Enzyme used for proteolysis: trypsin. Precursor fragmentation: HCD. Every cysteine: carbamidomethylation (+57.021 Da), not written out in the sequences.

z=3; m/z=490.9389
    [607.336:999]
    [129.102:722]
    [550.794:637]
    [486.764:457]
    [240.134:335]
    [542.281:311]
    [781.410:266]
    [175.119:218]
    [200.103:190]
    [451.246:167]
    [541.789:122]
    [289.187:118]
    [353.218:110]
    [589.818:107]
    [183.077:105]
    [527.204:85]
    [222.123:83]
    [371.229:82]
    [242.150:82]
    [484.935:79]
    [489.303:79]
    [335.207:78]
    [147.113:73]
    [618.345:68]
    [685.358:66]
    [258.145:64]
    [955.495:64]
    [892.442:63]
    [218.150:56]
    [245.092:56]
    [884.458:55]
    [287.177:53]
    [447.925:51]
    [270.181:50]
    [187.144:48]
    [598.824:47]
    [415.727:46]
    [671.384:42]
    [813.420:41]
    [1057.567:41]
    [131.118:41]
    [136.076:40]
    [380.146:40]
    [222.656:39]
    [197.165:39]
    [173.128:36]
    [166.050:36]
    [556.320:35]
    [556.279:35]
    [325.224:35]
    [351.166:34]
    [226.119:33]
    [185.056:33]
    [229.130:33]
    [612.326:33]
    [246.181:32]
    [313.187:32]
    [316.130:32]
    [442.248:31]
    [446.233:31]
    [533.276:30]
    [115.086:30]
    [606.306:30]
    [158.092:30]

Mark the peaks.
175.119: y1; 222.656: y3(2+); 287.177: y4(2+); 415.727: y6(2+); 451.246: y7(2+); 486.764: y8(2+); 550.794: y9(2+); 607.336: y10(2+); 671.384: y11(2+); 447.925: y11(3+); 258.145: b2; 371.229: b3; 158.092: y1-17; 556.320: y4-17; 685.358: y5-17; 813.420: y6-17; 884.458: y7-17; 955.495: y8-17; 541.789: y9-18(2+); 542.281: y9-17(2+); 598.824: y10-17(2+); 240.134: b2-18; 353.218: b3-18; 484.935: p-18(3+); 200.103: internal QA; 242.150: internal LQ; 313.187: internal LQA

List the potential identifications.
#1 EKLQAAQEELRR - 99%